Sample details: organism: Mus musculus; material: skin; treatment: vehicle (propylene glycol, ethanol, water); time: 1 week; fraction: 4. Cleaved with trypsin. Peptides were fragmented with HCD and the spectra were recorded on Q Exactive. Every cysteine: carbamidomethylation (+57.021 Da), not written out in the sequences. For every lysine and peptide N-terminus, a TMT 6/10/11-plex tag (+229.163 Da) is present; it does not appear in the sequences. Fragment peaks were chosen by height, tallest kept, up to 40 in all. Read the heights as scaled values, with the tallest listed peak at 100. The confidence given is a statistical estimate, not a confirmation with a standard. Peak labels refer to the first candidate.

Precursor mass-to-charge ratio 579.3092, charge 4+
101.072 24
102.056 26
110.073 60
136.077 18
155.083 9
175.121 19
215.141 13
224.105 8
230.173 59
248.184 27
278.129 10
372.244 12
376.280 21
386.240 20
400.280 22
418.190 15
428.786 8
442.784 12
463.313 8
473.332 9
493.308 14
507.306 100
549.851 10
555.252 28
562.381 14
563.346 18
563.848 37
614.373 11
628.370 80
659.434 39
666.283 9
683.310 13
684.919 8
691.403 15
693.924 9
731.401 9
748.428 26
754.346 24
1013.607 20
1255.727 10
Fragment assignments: 175.121 y1, 386.240 b5^2, 442.784 b6^2, 1013.607 b7, 507.306 b7^2, 563.848 b8^2, 1255.727 b9, 628.370 b9^2, 684.919 b10^2, 418.190 y3-CH4SO, 555.252 y4-CH4SO, 683.310 y5-CH4SO, 754.346 y6-CH4SO, 101.072 Imm-Q, 102.056 Imm-E, 110.073 Imm-H, 230.173 intact tag
Putative peptide: RTVNALEIELQAQHCM[Oxidation]R
Reliability: 0.90
Modifications: oxidation on M16 | Chemical formula: C93[13C]4H165N30[15N]O30S2 | Precursor mass error: +8.3 ppm | Intensity explained: 62% | Bonds covered: 7 of 16 | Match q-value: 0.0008 | Order not shown by the fragments: R1-A5, Q11-M16